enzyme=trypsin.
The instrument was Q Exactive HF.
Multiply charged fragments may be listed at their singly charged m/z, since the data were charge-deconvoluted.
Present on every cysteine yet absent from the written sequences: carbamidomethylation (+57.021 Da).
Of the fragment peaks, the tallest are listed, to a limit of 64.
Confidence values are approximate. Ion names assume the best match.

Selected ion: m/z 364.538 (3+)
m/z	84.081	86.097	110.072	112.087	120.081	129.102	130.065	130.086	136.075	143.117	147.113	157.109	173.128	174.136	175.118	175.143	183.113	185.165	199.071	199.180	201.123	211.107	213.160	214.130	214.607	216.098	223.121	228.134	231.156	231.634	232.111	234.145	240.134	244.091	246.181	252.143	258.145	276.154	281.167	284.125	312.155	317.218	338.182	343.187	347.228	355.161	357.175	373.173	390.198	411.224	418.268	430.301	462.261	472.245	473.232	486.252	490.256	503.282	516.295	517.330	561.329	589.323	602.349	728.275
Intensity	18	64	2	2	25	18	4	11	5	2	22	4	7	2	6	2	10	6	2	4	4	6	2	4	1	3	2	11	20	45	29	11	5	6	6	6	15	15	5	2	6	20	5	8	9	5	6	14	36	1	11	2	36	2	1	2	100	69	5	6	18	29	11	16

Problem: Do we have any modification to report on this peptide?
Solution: No.

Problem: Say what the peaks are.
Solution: 147.11 [y(1)], 276.15 [y(2)], 390.20 [y(3)], 503.28 [y(4)], 252.14 [y(4)++], 602.35 [y(5)], 343.19 [b(2)], 490.26 [b(3)], 589.32 [b(4)], 129.10 [y(1)-H2O], 130.09 [y(1)-NH3], 258.15 [y(2)-H2O], 373.17 [y(3)-NH3], 486.25 [y(4)-NH3], 472.25 [b(3)-H2O], 473.23 [b(3)-NH3], 462.26 [a(3)], 561.33 [a(4)], 185.17 [internal-VL-CO], 213.16 [internal-VL], 216.10 [internal-NE-CO], 228.13 [internal-LN], 244.09 [internal-NE], 357.18 [internal-LNE], 84.08 [imm. K-NH3], 86.10 [imm. L/I], 112.09 [imm. R-NH3], 120.08 [imm. F]

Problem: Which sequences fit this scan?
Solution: RWFVLNEK
How sure: 0.99
Other contenders: none in contention

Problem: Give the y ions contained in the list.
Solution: y1, y2, y3, y4 and y5.